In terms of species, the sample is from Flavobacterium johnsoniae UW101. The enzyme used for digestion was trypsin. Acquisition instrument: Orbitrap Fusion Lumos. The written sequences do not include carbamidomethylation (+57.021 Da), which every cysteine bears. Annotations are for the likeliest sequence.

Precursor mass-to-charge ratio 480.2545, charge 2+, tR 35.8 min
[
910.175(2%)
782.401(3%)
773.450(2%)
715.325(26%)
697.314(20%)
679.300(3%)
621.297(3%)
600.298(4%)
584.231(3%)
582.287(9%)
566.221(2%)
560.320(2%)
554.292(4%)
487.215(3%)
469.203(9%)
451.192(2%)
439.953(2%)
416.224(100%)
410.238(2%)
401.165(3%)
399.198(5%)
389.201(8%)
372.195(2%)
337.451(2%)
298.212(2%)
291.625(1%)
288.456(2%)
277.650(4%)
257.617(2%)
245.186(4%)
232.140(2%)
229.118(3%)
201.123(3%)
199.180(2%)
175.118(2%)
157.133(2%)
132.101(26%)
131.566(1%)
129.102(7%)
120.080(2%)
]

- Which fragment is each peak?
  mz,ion
132.10,y1
245.19,y2
773.45,y7
487.22,b5
600.30,b6
715.33,b7
469.20,b5-H2O
582.29,b6-H2O
697.31,b7-H2O
401.17,int. GDID

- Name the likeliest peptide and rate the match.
  EGKGDIDIL
Est. probability: 99%

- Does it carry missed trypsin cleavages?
  n = 1; after K3.

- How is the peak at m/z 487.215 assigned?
  The ion observed at m/z 487.215 is b5. It represents the first 5 residues (EGKGD), charge 1+.

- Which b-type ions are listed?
  b5, b6 and b7.